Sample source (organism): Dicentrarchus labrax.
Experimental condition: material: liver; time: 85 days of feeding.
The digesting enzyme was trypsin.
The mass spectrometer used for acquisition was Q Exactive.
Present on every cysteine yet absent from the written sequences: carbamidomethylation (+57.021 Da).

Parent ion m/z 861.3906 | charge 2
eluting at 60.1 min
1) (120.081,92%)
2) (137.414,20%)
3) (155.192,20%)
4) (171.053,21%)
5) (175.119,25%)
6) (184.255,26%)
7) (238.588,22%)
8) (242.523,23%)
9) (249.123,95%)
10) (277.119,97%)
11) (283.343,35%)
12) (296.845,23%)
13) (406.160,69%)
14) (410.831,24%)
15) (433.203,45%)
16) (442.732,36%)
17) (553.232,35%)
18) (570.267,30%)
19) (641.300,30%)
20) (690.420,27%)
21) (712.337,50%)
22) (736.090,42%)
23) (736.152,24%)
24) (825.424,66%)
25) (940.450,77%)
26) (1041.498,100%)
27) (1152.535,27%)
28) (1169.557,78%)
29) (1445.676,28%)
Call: FEEFQTDLAAHEER
How sure: 99%
Intensity explained: 73%
Bond coverage: 11 of 13
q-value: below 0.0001
Protein match: Spectrin alpha chain, non-erythrocytic 1 (sptan1, A0A8C4ER16)
Species: Dicentrarchus labrax
Precursor neutral mass: 1720.767 Da
Stretches of unproven order: F1-E2
Labelled peaks:
ion	m/z
immonium F	120.081
y_1	175.119
a_2	249.123
b_2	277.119
b_3	406.160
y_3	433.203
b_4	553.232
y_4	570.267
y_5	641.300
y_6	712.337
y_7	825.424
y_8	940.450
y_9	1041.498
b_10	1152.535
y_10	1169.557
y_12	1445.676